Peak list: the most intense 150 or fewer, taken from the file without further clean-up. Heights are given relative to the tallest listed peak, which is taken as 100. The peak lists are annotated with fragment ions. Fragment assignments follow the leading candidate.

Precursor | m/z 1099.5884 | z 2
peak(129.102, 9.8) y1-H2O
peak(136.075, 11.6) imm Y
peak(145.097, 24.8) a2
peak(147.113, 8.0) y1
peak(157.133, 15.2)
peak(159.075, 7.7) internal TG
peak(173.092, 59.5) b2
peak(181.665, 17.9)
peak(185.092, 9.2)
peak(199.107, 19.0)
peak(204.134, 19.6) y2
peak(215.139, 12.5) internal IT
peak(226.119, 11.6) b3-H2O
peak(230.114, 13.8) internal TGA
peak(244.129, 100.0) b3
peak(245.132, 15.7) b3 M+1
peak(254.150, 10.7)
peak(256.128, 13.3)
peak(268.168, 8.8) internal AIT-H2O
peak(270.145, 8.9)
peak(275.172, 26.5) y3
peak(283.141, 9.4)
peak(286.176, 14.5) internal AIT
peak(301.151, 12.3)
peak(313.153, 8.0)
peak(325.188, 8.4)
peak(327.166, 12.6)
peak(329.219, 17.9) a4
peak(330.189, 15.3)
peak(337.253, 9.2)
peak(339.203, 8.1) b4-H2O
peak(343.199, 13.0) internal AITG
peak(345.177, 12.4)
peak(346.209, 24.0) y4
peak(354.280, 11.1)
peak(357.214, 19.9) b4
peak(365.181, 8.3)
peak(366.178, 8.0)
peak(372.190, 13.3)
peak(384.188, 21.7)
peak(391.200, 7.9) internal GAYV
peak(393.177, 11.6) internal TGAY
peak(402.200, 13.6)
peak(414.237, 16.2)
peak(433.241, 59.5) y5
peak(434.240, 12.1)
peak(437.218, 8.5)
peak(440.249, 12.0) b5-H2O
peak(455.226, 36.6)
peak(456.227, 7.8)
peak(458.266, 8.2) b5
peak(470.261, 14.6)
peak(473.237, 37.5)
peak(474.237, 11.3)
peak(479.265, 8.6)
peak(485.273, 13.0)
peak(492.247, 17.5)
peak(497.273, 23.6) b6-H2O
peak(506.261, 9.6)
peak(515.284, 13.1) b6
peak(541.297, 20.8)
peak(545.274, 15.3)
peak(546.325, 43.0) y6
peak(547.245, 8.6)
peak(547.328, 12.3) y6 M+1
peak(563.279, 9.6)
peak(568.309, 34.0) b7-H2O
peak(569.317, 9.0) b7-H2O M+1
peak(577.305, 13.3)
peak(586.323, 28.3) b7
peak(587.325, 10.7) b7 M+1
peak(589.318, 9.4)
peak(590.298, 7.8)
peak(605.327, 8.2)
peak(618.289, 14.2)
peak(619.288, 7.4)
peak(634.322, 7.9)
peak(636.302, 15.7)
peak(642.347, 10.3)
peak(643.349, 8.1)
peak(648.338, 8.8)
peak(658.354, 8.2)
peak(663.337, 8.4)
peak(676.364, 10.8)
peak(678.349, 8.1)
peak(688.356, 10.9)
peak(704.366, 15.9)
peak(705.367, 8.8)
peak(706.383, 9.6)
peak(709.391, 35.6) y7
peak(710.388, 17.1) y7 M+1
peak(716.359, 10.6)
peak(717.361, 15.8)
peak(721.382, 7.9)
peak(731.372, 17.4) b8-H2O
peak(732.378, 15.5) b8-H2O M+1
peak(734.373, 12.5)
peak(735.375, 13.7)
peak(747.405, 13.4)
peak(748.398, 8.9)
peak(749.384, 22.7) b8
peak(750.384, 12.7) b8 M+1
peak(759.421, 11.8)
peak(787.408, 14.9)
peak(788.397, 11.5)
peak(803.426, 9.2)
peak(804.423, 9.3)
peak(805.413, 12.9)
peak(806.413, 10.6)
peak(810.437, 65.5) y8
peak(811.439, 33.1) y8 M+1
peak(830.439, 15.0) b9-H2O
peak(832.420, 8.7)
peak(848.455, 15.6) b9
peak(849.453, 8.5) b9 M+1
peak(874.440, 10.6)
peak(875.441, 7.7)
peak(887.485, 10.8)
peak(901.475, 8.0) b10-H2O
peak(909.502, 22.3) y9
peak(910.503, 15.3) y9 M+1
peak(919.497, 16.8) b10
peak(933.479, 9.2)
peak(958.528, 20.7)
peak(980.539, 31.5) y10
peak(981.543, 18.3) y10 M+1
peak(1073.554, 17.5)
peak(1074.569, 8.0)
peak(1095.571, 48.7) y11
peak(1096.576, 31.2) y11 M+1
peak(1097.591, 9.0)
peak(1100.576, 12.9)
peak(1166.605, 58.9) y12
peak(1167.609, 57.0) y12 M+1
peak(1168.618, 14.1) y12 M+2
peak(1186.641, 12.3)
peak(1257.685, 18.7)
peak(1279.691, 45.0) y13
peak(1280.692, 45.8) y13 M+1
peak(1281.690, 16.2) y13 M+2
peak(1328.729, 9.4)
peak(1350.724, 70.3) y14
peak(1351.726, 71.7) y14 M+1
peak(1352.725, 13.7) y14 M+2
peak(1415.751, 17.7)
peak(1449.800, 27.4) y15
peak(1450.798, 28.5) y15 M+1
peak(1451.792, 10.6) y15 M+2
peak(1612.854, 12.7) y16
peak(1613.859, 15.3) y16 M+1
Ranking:
- TAAITGAYVALADAVTYLSAAGK: confident
PTMs: none; Formula: C99H160N24O32; Error: -0.4 ppm; Share of listed intensity explained: 61%; Bond coverage: 21 of 22; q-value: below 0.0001; Observed mass: 2197.162 Da; Residues the ladder does not order: T1-A2

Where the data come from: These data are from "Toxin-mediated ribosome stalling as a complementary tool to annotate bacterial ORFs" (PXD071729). Derived from Mycobacterium tuberculosis H37Rv. Protease: trypsin. Instrument: Orbitrap Eclipse.